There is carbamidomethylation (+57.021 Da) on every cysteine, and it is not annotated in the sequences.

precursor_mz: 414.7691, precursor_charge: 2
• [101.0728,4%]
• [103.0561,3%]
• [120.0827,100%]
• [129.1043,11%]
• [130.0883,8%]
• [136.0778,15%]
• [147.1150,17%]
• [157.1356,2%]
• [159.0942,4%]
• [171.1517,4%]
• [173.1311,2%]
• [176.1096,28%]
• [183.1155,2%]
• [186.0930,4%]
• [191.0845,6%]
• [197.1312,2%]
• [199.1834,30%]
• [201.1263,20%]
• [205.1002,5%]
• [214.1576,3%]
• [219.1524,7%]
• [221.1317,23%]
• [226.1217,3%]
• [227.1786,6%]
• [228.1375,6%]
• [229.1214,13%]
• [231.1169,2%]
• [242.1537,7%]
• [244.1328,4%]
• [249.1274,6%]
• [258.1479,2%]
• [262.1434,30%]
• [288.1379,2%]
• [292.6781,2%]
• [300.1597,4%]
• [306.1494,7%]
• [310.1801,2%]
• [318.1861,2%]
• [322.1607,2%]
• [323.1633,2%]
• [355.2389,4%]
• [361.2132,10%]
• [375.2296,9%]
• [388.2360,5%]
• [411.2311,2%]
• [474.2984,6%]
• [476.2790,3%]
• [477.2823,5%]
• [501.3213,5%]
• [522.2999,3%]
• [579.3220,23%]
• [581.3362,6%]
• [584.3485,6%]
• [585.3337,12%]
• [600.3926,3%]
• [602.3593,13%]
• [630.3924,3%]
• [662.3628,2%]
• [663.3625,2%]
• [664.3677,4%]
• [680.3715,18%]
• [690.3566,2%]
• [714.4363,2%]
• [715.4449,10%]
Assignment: LLQIVDK
P(correct): 99%
Intensity explained: 31% | Bond coverage: 6 of 6 | Stretches of unproven order: none
Fragment annotation: 147.12 -> y1 | 262.14 -> y2 | 361.21 -> y3 | 474.30 -> y4 | 602.36 -> y5 | 715.44 -> y6 | 227.18 -> b2 | 355.24 -> b3 | 129.10 -> y1-H2O | 130.09 -> y1-NH3 | 244.13 -> y2-H2O | 584.35 -> y5-H2O | 585.33 -> y5-NH3 | 292.68 -> y5-H2O²⁺ | 199.18 -> a2 | 101.07 -> imm(Q)
Probable co-eluting peptide: LNVIGVGR/2 at m/z 414.27, with 228.14 -> b2 | 388.24 -> y4 | 501.32 -> y5 | 600.39 -> y6 | 714.44 -> y7

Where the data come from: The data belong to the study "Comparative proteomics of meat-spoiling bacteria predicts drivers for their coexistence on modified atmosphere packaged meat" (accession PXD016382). Sample conditions: material: bacterial cells; medium: meat simulation medium; time: exponential growth phase. The proteins underwent trypsin digestion. MS2 spectra: HCD, acquired on Q Exactive HF-X.